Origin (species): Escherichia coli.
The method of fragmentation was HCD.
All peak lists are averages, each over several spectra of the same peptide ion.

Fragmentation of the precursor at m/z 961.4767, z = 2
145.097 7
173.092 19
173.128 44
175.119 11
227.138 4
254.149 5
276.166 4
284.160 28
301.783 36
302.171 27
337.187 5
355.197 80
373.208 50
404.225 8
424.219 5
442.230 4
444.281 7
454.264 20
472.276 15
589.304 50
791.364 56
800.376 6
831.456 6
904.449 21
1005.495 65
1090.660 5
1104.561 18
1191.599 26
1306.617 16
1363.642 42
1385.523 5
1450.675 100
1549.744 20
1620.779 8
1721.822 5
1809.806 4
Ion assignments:
175.119 y1
276.166 y2
404.225 y3
589.304 y5
791.364 y7
904.449 y8
1005.495 y9
1104.561 y10
1191.599 y11
1306.617 y12
1363.642 y13
1450.675 y14
1549.744 y15
1620.779 y16
1721.822 y17
302.171 b3
373.208 b4
472.276 b5
284.160 b3-H2O
355.197 b4-H2O
454.264 b5-H2O
800.376 b9-H2O
173.128 a2
444.281 a5
145.097 int(TA-CO)
173.092 int(TA)
Peptide matches:
  TVTAVSGDSVTLSDGQQTR, 99%
Mods: none; Elemental formula: C77H132N24O33; Matched intensity: 91%; Bonds covered: 15 of 18; Protein match: Multifunctional conjugation protein TraI (traI, P14565); Residues: 1363-1381; Residues whose order the peaks leave open: T1-V2, S13-D14, G15-Q16